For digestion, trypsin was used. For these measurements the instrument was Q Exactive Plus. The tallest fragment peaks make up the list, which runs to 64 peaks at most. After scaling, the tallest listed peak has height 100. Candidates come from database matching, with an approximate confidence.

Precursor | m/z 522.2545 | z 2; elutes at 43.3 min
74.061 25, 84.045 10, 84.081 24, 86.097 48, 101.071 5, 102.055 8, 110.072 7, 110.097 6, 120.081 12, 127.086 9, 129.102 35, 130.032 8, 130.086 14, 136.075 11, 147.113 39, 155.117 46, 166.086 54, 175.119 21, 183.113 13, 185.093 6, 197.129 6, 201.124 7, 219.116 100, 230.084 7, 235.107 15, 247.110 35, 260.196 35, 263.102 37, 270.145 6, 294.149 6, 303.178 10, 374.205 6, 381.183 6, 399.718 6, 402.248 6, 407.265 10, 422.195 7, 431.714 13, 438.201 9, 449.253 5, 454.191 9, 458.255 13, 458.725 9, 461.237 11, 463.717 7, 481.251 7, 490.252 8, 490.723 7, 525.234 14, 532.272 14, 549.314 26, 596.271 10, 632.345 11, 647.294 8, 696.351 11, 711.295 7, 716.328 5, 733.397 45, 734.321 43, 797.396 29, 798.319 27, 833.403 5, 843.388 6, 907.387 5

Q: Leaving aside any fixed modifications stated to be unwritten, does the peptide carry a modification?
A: Yes, it is modified: oxidation on M2 and oxidation on M4.

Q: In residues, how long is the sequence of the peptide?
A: It has 8 residues.

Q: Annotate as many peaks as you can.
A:
- 74.061: imm T
- 84.045: imm Q-NH3
- 101.071: imm Q
- 120.081: imm F
- 175.119: y1
- 183.113: b2-CH4SO
- 219.116: a2
- 247.110: b2
- 303.178: y2
- 402.248: y3
- 463.717: y7-H2O²⁺
- 490.252: precursor-CH4SO²⁺
- 549.314: y4
- 696.351: y5
- 733.397: y6-CH4SO
- 797.396: y6

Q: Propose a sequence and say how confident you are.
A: VM[Oxidation]TM[Oxidation]FVQR
Conf.: very strong